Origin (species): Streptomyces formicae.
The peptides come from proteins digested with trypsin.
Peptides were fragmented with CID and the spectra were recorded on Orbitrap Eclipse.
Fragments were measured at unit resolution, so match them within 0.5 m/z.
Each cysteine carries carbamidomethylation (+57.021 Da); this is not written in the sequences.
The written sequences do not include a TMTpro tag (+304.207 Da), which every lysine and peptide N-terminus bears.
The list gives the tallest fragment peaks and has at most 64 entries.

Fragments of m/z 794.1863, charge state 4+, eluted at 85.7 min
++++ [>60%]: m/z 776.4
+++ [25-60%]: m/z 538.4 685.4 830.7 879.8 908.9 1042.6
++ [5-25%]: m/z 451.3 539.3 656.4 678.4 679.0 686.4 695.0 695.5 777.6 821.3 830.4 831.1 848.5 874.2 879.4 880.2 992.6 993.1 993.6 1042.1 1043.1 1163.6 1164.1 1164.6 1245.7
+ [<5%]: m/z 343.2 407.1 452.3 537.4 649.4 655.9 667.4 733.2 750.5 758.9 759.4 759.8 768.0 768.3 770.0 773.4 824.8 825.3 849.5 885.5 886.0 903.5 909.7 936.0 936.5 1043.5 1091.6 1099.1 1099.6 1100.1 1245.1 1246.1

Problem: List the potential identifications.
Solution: ELEEPVVVRPTSETIVNEYFSK
Certainty: very strong

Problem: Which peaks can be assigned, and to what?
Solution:
  451.3 y1
  452.3 y1 13C
  538.4 y2
  539.3 y2 13C
  667.4 y3-H2O
  678.4 b9^2
  685.4 y3
  686.4 y3 13C
  830.4 y4-H2O
  848.5 y4
  849.5 y4 13C
  936.0 b14^2
  992.6 b15^2
  1042.6 b16^2
  1091.6 y6
  1164.1 b18^2
  1245.1 b19^2

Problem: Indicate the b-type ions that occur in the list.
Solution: b9, b14, b15, b16, b18 and b19.